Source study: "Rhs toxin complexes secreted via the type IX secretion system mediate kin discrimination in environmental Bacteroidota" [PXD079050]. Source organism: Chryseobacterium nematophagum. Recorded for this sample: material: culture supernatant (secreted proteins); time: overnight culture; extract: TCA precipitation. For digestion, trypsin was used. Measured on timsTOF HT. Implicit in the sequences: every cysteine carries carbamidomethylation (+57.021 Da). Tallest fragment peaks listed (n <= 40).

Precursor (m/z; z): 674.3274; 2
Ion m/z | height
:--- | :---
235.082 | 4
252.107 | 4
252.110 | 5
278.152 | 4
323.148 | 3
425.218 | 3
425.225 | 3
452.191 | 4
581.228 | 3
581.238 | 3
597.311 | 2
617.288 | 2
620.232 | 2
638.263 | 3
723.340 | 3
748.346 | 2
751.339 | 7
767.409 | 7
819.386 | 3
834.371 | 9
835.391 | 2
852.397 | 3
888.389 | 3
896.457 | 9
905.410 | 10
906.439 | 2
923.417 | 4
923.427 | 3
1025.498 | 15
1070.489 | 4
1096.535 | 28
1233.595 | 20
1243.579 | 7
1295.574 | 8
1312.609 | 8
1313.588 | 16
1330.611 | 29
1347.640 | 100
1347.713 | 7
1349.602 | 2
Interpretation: NHAEEGLTAFMK - firm, 99%
Mods: none
Error: +8.4 ppm
Share of listed intensity explained: 71%
Backbone bonds with an ion: 10 of 11
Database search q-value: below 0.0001
Precursor neutral mass: 1346.640 Da
Order not shown by the fragments: M11-K12
Annotation: 1347.640 p | 1096.535 y10 | 1233.595 y11 | 1025.498 y9 | 905.410 b9-H2O | 834.371 b8-H2O | 896.457 y8 | 767.409 y7 | 751.339 b7 | 252.110 b2 | 923.417 b9 | 235.082 b2-NH3 | 1070.489 b10 | 278.152 y2 | 452.191 b4 | 425.225 y3 | 323.148 b3 | 638.263 b6 | 723.340 a7 | 581.228 b5 | 852.397 b8 | 597.311 y5 | 620.232 b6-H2O